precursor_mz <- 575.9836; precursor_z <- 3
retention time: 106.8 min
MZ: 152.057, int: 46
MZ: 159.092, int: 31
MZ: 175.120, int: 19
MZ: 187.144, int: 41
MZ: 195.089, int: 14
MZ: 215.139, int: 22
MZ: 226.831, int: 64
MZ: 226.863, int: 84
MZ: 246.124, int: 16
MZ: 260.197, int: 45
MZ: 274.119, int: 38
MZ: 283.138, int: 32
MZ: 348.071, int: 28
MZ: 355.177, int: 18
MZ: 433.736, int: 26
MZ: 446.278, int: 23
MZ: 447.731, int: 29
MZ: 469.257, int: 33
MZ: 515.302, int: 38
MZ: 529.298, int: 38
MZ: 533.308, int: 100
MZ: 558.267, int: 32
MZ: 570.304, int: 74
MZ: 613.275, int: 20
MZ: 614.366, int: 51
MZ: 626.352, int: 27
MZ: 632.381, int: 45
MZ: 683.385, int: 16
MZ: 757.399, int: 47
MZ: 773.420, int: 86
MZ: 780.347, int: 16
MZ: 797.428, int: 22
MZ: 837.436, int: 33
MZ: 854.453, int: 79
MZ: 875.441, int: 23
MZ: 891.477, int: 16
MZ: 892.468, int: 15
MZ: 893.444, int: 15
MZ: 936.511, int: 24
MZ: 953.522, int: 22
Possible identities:
* KIATDPFVGNLTFFR (very strong, 99%)
Elemental formula: C82H124N20O21 | Precursor mass error: +2.3 ppm | Backbone bonds with an ion: 9 of 14 | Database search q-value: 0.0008 | From protein: Elongation factor G (fusA, P0A6N0) | Residues: 323-337 | Measured neutral mass: 1724.929 Da | Cleavage: one end was not made by the enzyme | Order taken from the database: K1-D5
Assigned peaks: 175.120 -> y1; 469.257 -> y3; 529.298 -> b5; 570.304 -> y4; 626.352 -> b6; 683.385 -> y5; 773.420 -> b7; 797.428 -> y6; 854.453 -> y7; 953.522 -> y8

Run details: Sampled organism(s): Escherichia coli. Recorded for this sample: material: cells. Peptides were produced with trypsin as the protease. The method of fragmentation was HCD.